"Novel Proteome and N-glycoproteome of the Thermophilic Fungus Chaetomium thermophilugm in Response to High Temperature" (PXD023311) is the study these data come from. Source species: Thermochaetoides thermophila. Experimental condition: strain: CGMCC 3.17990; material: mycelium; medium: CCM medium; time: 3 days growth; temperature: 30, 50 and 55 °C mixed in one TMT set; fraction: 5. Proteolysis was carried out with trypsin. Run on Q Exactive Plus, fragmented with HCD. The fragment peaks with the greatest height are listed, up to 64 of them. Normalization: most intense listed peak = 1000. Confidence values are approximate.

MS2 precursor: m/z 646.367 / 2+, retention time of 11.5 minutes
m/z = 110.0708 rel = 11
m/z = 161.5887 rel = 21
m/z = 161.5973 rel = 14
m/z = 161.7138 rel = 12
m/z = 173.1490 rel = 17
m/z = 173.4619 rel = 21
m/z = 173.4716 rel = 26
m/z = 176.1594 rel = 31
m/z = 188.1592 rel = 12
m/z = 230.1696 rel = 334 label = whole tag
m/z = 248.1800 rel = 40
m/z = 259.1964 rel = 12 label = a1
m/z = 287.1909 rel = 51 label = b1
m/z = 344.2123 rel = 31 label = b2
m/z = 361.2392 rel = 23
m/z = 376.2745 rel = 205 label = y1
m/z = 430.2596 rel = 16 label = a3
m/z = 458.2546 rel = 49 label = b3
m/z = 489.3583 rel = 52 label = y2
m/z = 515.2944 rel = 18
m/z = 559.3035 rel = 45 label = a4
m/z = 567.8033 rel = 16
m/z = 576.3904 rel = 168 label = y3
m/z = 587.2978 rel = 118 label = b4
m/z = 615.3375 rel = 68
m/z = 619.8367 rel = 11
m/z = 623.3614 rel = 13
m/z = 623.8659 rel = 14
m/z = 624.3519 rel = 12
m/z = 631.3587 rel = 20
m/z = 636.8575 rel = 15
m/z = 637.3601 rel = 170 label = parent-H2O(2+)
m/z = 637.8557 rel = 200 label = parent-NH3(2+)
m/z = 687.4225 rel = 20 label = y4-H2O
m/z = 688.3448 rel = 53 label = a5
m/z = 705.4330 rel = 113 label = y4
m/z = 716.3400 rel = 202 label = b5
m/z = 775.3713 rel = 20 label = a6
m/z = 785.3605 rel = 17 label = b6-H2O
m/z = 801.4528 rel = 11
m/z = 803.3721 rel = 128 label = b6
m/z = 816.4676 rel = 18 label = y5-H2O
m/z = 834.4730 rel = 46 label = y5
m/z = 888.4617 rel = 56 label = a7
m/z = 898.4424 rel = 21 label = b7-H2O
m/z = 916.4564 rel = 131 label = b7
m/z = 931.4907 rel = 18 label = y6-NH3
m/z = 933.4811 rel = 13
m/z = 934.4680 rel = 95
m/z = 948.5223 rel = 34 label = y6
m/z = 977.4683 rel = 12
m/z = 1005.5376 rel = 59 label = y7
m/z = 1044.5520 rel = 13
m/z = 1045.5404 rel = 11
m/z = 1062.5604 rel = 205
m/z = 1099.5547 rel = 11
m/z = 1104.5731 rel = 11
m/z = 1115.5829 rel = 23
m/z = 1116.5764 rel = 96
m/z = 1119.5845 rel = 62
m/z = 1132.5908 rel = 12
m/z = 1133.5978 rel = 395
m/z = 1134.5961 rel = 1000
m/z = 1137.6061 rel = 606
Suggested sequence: [TMT6plex]-GGNEESLK[TMT6plex]
Assignment confidence: 0.99
Other candidates: -
Molecular formula: C49[13C]8H96N12[15N]2O19 | Monoisotopic mass: 1290.7185 Da | Matched intensity: 44% | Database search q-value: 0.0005 | Protein's organism: Chaetomium thermophilum